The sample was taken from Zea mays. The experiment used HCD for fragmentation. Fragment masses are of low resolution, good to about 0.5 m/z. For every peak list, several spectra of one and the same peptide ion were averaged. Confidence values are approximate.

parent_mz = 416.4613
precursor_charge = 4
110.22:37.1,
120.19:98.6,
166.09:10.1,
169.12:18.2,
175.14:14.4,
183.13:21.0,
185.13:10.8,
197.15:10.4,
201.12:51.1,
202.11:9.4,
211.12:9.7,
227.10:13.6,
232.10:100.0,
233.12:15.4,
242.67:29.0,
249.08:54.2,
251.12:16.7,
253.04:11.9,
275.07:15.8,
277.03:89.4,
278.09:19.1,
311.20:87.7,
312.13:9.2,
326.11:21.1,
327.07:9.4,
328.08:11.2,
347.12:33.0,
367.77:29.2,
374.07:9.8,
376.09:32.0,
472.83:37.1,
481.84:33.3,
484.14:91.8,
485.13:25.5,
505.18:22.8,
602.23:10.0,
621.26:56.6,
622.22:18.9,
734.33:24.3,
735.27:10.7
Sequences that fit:
1. FEVEPVEVIHHDGR (prob. 0.99)
PTMs: none
Molecular formula: C74H111N21O23
Theoretical neutral mass: 1661.8162 Da
Explained intensity: 73%
Backbone bonds with an ion: 11 of 13
Residues whose order the peaks leave open: F1-E2, E7-V8
Fragment annotation: 110.22 = imm H; 120.19 = imm F; 175.14 = y1; 232.10 = y2; 242.67 = y4^2; 249.08 = a2; 277.03 = b2; 311.20 = y5^2; 347.12 = y3; 367.77 = y6^2; 376.09 = b3; 481.84 = y8^2; 484.14 = y4; 485.13 = y4 M+1; 505.18 = b4; 602.23 = b5; 621.26 = y5; 622.22 = y5 M+1; 734.33 = y6; 735.27 = y6 M+1